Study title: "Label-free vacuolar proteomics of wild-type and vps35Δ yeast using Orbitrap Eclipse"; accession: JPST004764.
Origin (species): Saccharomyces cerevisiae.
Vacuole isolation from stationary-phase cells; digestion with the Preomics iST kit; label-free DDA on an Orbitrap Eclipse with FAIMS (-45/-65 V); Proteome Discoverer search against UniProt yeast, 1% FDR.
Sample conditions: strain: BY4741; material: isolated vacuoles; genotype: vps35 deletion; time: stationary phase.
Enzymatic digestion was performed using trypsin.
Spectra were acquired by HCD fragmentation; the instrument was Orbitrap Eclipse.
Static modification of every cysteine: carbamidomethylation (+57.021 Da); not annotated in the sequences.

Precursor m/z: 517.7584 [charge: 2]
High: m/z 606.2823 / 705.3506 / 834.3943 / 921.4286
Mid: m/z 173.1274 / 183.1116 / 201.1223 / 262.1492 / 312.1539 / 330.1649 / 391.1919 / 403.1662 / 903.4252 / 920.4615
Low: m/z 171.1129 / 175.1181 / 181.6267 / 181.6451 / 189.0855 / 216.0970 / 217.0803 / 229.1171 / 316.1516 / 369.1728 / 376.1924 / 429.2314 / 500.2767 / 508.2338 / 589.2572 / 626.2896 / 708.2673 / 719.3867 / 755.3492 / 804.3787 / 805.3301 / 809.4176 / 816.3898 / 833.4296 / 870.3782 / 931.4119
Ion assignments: 175.1181 is y1, 262.1492 is y2, 391.1919 is y3, 606.2823 is y5, 705.3506 is y6, 834.3943 is y7, 921.4286 is y8, 201.1223 is b2, 330.1649 is b3, 429.2314 is b4, 589.2572 is y5-NH3, 183.1116 is b2-H2O, 312.1539 is b3-H2O, 755.3492 is b7-H2O, 173.1274 is a2, 189.0855 is internal SE-CO, 216.0970 is internal SQ, 217.0803 is internal SE, 229.1171 is internal EV, 316.1516 is internal SEV
Best hit: LSEVSQESR
Assignment confidence: firm, 99%
Mods: none
Error: -1.7 ppm
Explained intensity: 79%
Cleavages seen: 7 of 8
From protein: Beige protein homolog 1 (BPH1, P25356)
Species: Saccharomyces cerevisiae
Order not shown by the fragments: S5-Q6